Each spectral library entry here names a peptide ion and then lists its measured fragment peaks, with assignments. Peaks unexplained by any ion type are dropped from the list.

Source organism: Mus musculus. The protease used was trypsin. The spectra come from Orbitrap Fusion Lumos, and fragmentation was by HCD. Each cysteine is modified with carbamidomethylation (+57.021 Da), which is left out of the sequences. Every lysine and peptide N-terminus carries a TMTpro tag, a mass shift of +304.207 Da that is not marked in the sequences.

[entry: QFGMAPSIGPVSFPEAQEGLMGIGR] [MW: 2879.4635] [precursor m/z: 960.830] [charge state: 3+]
#mz	rel. int.	label
120.081	0.08	imm F
155.082	0.11	internal GP
167.082	0.06	internal PS-H2O
175.119	0.06	y1
185.092	0.06	internal PS
199.108	0.06	internal PE-CO
227.103	0.11	internal PE
232.141	0.12	y2
298.141	0.08	internal PEA
355.198	0.06	internal PSIG
402.247	0.09	y4
433.274	0.15	b1
533.287	0.07	y5
551.321	0.07	internal PSIGPV
580.343	0.09	b2
637.363	0.18	b3
703.393	0.21	y7
740.411	0.08	a4
768.404	0.53	b4
811.445	0.10	a5
832.436	0.10	y8
839.442	0.82	b5
1005.519	0.12	b7-H2O
1023.527	0.18	b7
1031.529	0.23	y10
1118.606	0.13	b8-H2O
1136.614	0.10	b8
1160.565	0.11	y11
1193.637	0.15	b9
1257.627	1.00	y12
1404.695	0.14	y13
1491.725	0.15	y14
1687.852	0.08	y16
END
Match confidence: 99%

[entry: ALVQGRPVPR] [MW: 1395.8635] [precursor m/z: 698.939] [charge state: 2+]
#mz	rel. int.	label
175.118	0.06	y1
272.172	0.05	y2
305.215	0.04	tag ion
376.251	0.13	b1
468.294	0.15	y4
489.336	0.06	b2
563.355	0.04	b8++
588.405	0.05	b3
689.935	0.13	precursor-H2O++
690.427	1.00	precursor-NH3++
908.544	0.04	y8
929.587	0.06	b6
1021.625	0.05	y9
END
Match confidence: 99%

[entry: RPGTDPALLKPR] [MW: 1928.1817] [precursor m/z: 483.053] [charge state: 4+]
#mz	rel. int.	label
175.119	0.07	y1
231.162	0.06	b1++
255.146	0.09	y2-NH3
272.172	0.09	y2
305.214	0.07	tag ion
371.156	0.06	internal PGTD
416.236	1.00	b5++
500.281	0.09	b7++
549.870	0.67	y7++
553.347	0.07	b10+++
556.824	0.08	b8++
734.945	0.08	y11++
END
Match confidence: 99%

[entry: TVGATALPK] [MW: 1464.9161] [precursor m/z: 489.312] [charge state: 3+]
#mz	rel. int.	label
274.690	0.35	y2++
305.215	0.08	tag ion
406.263	0.14	b1
451.321	0.34	y1
487.321	0.03	b2-H2O
505.332	0.21	b2
544.343	0.02	b3-H2O
548.374	1.00	y2
562.353	0.27	b3
605.396	0.04	a4
633.390	0.28	b4
661.459	0.02	y3
706.444	0.02	a5
716.428	0.38	b5-H2O
734.438	0.26	b5
777.481	0.04	a6
787.465	0.11	b6-H2O
805.476	0.27	b6
END
Match confidence: 99%

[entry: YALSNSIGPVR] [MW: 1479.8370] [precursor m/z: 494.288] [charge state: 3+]
#mz	rel. int.	label
155.082	0.07	internal GP
175.119	0.22	y1
184.072	0.05	internal SN-H2O
186.124	0.04	y3++
202.082	0.11	internal SN
254.151	0.04	internal GPV
271.104	0.07	internal SNS-H2O
289.115	0.03	internal SNS
305.215	0.12	tag ion
354.214	0.08	y3-NH3
371.241	0.13	y3
411.236	0.16	y4-NH3
428.262	0.98	y4
440.284	0.09	a1
468.279	0.50	b1
511.321	0.08	a2
539.316	1.00	b2
541.348	0.27	y5
624.405	0.07	a3
628.379	0.22	y6
652.400	0.40	b3
721.422	0.14	b4-H2O
739.433	0.16	b4
742.422	0.14	y7
812.433	0.09	y8-NH3
829.454	0.12	y8
853.476	0.07	b5
922.496	0.07	b6-H2O
940.508	0.05	b6
END
Match confidence: 99%